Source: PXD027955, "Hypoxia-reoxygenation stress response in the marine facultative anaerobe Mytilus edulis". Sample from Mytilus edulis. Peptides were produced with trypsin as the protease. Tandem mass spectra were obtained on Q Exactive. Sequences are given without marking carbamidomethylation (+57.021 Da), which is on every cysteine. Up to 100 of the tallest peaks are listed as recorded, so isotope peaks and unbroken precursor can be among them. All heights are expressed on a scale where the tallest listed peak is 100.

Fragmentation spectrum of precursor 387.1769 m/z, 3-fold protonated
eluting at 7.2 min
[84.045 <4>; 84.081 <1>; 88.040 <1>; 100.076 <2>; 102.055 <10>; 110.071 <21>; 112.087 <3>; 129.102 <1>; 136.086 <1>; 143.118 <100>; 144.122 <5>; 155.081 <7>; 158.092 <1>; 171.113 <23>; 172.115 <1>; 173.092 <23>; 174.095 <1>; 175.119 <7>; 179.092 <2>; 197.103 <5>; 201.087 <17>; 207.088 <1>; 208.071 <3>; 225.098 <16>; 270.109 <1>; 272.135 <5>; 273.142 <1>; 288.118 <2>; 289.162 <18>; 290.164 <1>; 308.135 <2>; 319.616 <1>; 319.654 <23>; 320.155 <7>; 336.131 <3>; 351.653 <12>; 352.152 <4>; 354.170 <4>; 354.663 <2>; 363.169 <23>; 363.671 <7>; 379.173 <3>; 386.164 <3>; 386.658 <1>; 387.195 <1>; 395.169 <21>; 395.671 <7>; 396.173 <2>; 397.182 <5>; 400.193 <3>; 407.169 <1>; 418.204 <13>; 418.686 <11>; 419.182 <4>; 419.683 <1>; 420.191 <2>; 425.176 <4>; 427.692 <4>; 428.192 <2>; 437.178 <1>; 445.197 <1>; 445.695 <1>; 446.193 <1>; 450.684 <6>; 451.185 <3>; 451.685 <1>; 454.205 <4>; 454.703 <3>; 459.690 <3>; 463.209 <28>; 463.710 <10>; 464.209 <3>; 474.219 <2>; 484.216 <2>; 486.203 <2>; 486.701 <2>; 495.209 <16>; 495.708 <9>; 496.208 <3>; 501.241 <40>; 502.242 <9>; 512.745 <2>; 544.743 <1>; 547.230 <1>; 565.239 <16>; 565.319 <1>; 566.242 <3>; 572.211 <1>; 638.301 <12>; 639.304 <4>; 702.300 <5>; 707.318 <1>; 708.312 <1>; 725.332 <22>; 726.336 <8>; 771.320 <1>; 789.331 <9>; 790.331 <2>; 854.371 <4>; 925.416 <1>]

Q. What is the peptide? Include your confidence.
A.
1. AVAESHM[Oxidation]ENR - 0.99

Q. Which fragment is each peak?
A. E-H2O immonium 84.05 | E immonium 102.06 | H immonium 110.07 | R-NH3 immonium 112.09 | a2 143.12 | a2 isotope 144.12 | y1-NH3 158.09 | b2 171.11 | b2 isotope 172.12 | int. AE-CO 173.09 | int. AE-CO isotope 174.10 | y1 175.12 | int. SH-CO 197.10 | int. AE 201.09 | int. SH-H2O 207.09 | int. SH 225.10 | int. AES-H2O 270.11 | y2-NH3 272.14 | int. AES 288.12 | y2 289.16 | y2 isotope 290.16 | y5-CH4SO++ 319.65 | y5-CH4SO++ isotope 320.16 | y5++ 351.65 | y5++ isotope 352.15 | y6-CH4SO++ 363.17 | y6-CH4SO++ isotope 363.67 | y6++ 395.17 | y6++ isotope 395.67 | y6++ 2nd isotope 396.17 | y3-H2O 400.19 | y3 418.20 | int. AESH 425.18 | y7-CH4SO++ 427.69 | y7-CH4SO++ isotope 428.19 | y7-H2O++ 450.68 | y7-H2O++ isotope 451.19 | y7-H2O++ 2nd isotope 451.69 | y7++ 459.69 | y8-CH4SO++ 463.21 | y8-CH4SO++ isotope 463.71 | y8-CH4SO++ 2nd isotope 464.21 | y8-H2O++ 486.20 | y8-H2O++ isotope 486.70 | y8++ 495.21 | y8++ isotope 495.71 | y8++ 2nd isotope 496.21 | y4-CH4SO 501.24 | y4-CH4SO isotope 502.24 | y9-CH4SO++ 512.75 | y9++ 544.74 | y4-H2O 547.23 | y4 565.24 | y4 isotope 566.24 | y5-CH4SO 638.30 | y5-CH4SO isotope 639.30 | y5 702.30 | y6-CH4SO 725.33 | y6-CH4SO isotope 726.34 | y6-H2O 771.32 | y6 789.33 | y6 isotope 790.33 | y7-CH4SO 854.37 | y8-CH4SO 925.42

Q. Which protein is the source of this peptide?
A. Protein-serine/threonine kinase (MEDL_63061, A0A8S3V0Z1), residues 279 to 288 (not unique: other genes encoding it, 1).

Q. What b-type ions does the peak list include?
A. b2.

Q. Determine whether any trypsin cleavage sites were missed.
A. No missed cleavages.

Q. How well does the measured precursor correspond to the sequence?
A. A theoretical m/z of 387.1769 puts the error at +0.1 ppm.